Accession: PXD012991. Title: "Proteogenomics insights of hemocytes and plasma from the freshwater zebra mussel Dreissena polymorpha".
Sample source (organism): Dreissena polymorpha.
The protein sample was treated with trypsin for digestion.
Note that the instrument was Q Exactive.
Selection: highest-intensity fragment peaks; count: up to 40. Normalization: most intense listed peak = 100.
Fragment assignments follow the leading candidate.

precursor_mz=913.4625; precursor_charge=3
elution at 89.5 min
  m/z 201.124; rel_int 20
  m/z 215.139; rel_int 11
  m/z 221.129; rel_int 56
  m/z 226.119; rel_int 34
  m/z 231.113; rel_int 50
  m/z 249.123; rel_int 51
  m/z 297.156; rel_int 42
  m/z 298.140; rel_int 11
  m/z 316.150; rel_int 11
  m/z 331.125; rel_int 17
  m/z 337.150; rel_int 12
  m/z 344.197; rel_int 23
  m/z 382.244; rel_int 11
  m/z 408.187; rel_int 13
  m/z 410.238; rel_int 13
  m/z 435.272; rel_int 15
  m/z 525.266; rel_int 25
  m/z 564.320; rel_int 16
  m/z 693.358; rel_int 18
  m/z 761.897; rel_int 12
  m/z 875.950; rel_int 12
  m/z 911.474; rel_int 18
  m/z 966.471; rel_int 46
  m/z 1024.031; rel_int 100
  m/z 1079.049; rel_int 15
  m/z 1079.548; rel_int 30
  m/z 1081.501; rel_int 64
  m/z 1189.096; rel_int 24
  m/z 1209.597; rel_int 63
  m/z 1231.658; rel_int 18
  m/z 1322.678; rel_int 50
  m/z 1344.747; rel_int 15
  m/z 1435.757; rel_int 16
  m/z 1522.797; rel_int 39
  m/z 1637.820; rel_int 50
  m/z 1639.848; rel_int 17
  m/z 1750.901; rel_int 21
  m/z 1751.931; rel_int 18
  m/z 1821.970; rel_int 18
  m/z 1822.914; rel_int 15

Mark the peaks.
mz,ion
435.272,y3
564.320,y4
693.358,y5
966.471,y7
1081.501,y8
1209.597,y9
1322.678,y10
1435.757,y11
1522.797,y12
761.897,y12(2+)
1637.820,y13
1750.901,y14
875.950,y14(2+)
911.474,y15(2+)
1024.031,y17(2+)
1189.096,y20(2+)
249.123,b2
1079.548,y18-NH3(2+)
231.113,b2-H2O
344.197,b3-H2O
221.129,a2
201.124,internal IS
215.139,internal TI
226.119,internal QP
297.156,internal PQA
298.140,internal ISD-H2O
316.150,internal ISD
331.125,internal SDQ
410.238,internal PQAI
525.266,internal PQAID

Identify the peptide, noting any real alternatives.
FTISDQPQAIDSLLKDC(cam)IEEFLR
Estimated probability: 0.99
Other possibilities: none found